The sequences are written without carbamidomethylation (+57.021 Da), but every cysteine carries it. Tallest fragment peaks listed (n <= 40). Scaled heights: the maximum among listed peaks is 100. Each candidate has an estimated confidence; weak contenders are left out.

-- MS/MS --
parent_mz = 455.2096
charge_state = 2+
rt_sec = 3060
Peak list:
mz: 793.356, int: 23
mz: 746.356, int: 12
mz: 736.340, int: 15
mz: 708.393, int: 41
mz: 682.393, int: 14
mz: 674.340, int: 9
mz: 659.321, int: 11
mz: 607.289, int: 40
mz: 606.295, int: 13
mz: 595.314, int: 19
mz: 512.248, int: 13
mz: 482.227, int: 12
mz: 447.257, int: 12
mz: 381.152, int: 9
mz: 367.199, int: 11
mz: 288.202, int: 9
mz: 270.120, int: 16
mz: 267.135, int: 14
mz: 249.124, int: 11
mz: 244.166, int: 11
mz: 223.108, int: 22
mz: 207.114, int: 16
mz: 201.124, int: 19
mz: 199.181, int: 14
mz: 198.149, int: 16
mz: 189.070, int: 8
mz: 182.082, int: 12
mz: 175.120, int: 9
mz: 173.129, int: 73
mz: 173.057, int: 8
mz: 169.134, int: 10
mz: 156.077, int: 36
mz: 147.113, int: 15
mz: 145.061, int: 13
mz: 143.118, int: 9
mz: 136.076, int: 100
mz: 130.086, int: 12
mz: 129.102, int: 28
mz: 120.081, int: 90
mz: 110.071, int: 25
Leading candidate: YSFIENH (0.98)
Molecular formula: C42H56N10O13; Theoretical neutral mass: 908.4028 Da; Error: +2.0 ppm; Bonds covered: 5 of 6; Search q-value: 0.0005; Specificity: one end was not made by the enzyme
Fragment ions:
| m/z | ion |
|---|---|
| 156.077 | y1 |
| 270.120 | y2 |
| 512.248 | y4 |
| 659.321 | y5 |
| 746.356 | y6 |
| 381.152 | y3-H2O |
| 736.340 | b6-H2O |
| 223.108 | a2 |
| 110.071 | Imm-H |
| 120.081 | Imm-F |
| 136.076 | Imm-Y |

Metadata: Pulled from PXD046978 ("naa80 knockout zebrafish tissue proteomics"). Source species: Danio rerio. Zebrafish carrying CRISPR knockout alleles of naa80, the actin N-terminal acetyltransferase, were used to test whether Naa80 acetylates actins in vivo. Skeletal muscle, heart and gut from wild-type, heterozygous and homozygous (two allele) adult fish were analysed by shotgun proteomics to read actin N-terminal acetylation status. Tissue lysis in NP-40 buffer, reduction/alkylation, protein aggregation capture on magnetic beads, trypsin/LysC digestion, C18 desalting; nanoLC 50 cm C18, 195 min gradient, Orbitrap Exploris 480 DDA Top15 HCD. Digestion was done with trypsin. The instrument was Orbitrap Exploris 480, and the fragmentation method was HCD.